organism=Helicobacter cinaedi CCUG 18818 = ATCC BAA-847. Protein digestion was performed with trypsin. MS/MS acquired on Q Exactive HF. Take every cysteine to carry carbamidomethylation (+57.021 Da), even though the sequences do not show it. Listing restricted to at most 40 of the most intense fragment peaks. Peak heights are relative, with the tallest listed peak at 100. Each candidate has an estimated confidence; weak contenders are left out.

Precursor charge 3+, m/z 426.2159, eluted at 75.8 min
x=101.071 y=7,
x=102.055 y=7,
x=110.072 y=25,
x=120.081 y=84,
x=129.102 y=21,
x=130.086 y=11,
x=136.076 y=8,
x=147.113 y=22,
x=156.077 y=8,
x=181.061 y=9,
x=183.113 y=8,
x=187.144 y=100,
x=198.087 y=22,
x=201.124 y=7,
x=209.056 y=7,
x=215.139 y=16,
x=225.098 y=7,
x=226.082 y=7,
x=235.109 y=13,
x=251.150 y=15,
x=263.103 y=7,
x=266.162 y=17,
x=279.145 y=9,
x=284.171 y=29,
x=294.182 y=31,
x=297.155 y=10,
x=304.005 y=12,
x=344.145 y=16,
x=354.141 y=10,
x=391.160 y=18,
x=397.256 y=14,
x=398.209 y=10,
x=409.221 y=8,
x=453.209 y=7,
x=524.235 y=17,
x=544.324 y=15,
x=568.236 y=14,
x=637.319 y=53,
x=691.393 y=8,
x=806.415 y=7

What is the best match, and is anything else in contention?
QNEVDFFIHK
Certainty: almost certain

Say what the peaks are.
120.08 is immonium F, 284.17 is y2, 110.07 is immonium H, 147.11 is y1, 129.10 is y1-18, 266.16 is y2-18, 344.15 is internal EVD, 544.32 is y4, 568.24 is b5-18, 397.26 is y3, 130.09 is y1-17, 354.14 is b3-18, 691.39 is y5, 806.42 is y6, 101.07 is a1, 225.10 is b2-18, 226.08 is b2-17, 102.06 is immonium E, 453.21 is b4-18